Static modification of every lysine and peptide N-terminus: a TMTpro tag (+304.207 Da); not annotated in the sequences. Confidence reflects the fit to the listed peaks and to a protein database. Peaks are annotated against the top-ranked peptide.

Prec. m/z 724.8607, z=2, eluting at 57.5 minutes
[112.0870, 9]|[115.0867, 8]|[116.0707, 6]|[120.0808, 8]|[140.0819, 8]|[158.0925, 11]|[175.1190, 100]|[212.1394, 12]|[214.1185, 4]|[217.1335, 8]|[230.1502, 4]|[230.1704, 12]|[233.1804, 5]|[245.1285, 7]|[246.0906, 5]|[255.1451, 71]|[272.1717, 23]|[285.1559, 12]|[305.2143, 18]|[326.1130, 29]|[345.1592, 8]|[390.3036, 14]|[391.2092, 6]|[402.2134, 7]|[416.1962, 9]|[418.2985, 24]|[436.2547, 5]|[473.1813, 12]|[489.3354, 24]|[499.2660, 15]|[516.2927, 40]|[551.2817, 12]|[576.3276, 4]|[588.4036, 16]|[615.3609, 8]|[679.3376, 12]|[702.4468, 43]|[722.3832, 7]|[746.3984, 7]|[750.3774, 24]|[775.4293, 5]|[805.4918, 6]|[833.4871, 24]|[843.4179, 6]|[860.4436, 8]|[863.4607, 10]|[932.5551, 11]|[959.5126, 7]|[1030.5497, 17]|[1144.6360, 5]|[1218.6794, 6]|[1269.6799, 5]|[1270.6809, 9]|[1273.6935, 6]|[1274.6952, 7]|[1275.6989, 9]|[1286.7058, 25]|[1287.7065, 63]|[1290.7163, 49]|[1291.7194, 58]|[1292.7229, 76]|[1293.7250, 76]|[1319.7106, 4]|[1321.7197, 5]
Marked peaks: 112.09 -> Imm-R-17, 120.08 -> Imm-F, 158.09 -> y1-17, 175.12 -> y1, 305.21 -> intact tag, 326.11 -> y2, 436.25 -> b1, 473.18 -> y3, 551.28 -> b2, 679.34 -> b3, 722.38 -> a4, 750.38 -> b4, 863.46 -> b5, 959.51 -> b6-17
Best match: MDQAIIFC[Trioxidation]R (0.90)
Backbone bonds with an ion: 8 of 8
Source protein: ATP-dependent RNA helicase DDX1 (DDX1, Q92499)
Measured neutral mass: 1447.707 Da
Residues the ladder does not order: none

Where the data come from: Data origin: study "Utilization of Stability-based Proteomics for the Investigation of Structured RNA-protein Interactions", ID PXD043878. Sample: Homo sapiens. Sample conditions: strain: LNCaP; material: nuclear lysate. The digestion used trypsin. Fragment spectra were generated by HCD and measured on Orbitrap Exploris 480.